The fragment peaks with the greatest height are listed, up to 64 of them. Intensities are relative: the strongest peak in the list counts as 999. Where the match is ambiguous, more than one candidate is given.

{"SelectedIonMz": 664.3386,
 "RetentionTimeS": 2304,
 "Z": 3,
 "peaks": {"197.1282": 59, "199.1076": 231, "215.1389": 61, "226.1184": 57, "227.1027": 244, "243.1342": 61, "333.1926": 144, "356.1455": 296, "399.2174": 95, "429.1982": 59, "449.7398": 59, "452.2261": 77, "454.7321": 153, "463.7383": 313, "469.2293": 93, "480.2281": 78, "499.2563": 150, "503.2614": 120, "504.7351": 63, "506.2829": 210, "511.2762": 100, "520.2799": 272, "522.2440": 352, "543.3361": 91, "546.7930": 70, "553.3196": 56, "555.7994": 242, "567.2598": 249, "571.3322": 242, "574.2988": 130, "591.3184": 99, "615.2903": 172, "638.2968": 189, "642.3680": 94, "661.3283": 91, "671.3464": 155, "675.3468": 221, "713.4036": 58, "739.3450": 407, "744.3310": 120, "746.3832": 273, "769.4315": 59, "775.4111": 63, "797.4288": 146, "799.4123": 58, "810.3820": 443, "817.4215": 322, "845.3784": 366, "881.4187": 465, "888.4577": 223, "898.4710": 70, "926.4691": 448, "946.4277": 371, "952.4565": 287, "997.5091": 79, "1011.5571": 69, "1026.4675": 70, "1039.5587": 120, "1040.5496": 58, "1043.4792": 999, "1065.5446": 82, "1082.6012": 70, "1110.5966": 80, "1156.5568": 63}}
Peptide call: RKGQTPEELAAATASM[+15.9949]WK
Certainty: confident, 99%
Calculated monoisotopic mass: 1989.9942 Da
Explained intensity: 65%
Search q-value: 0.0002
Protein: Helicase HerA central domain-containing protein (CT1094, Q8KDF6)
Location: 103-120
Stretches of unproven order: R1-T5, P6-E7, W17-K18
Peak labels: [(199.1076, "internal-TP"), (215.1389, "internal-EL-CO"), (227.1027, "internal-PE"), (243.1342, "internal-EL"), (333.1926, "y2"), (356.1455, "internal-PEE"), (399.2174, "b7++"), (454.7321, "b8-H2O++"), (463.7383, "b8++"), (469.2293, "internal-PEEL"), (480.2281, "y3"), (503.2614, "y4-CH4SO"), (511.2762, "b9-H2O++"), (520.2799, "b9++"), (543.3361, "a5"), (546.7930, "b10-H2O++"), (553.3196, "b5-H2O"), (555.7994, "b10++"), (567.2598, "y4"), (571.3322, "b5"), (574.2988, "y5-CH4SO"), (591.3184, "b11++"), (638.2968, "y5"), (675.3468, "y6-CH4SO"), (739.3450, "y6"), (746.3832, "y7-CH4SO"), (769.4315, "a7"), (797.4288, "b7"), (810.3820, "y7"), (817.4215, "y8-CH4SO"), (881.4187, "y8"), (888.4577, "y9-CH4SO"), (898.4710, "a8"), (926.4691, "b8"), (952.4565, "y9"), (1011.5571, "a9"), (1039.5587, "b9"), (1065.5446, "y10"), (1082.6012, "a10"), (1110.5966, "b10")]

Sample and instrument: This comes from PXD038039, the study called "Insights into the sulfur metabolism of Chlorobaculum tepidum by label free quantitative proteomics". The biological source of the sample is Chlorobaculum tepidum TLS. Conditions of this sample: material: extracellular sulfur globules; time: 40 hours post incubation. enzyme=trypsin. How were the ions fragmented? By HCD.